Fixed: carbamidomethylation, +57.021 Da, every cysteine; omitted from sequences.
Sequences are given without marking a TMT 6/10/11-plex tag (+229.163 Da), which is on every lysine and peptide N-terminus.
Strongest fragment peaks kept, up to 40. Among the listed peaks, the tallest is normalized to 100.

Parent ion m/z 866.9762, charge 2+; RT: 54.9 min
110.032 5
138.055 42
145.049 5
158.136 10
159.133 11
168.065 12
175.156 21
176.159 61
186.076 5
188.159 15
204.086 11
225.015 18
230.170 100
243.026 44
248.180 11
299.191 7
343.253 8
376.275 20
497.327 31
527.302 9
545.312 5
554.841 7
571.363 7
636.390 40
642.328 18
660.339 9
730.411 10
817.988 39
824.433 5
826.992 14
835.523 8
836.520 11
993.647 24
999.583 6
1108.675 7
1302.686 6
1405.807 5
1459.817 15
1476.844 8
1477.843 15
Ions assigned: 376.275 = y(1) +K, 636.390 = y(3) +PY, 993.647 = y(4) +K, 497.327 = y(4)²⁺, 1108.675 = y(5) +D, 554.841 = y(5)²⁺, 527.302 = b(3)-H3PO4, 642.328 = b(4)-H3PO4, 999.583 = b(5)-H3PO4, 817.988 = parent-H3PO4²⁺, 230.170 = tag ion
Possible identities: {"S(ph)LDDKPYK": 0.99}
Mods: phosphorylation on S1
Formula: C67[13C]12H129N13[15N]3O24P
Explained intensity: 43%
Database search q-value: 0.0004
Observed mass: 1731.938 Da
Residues the ladder does not order: S1-D3, P6-Y7

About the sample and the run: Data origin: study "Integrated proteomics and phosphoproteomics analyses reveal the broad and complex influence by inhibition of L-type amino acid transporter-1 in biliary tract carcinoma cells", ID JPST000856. The specimen is from Homo sapiens. The proteins had been digested by trypsin. Instrument | Q Exactive.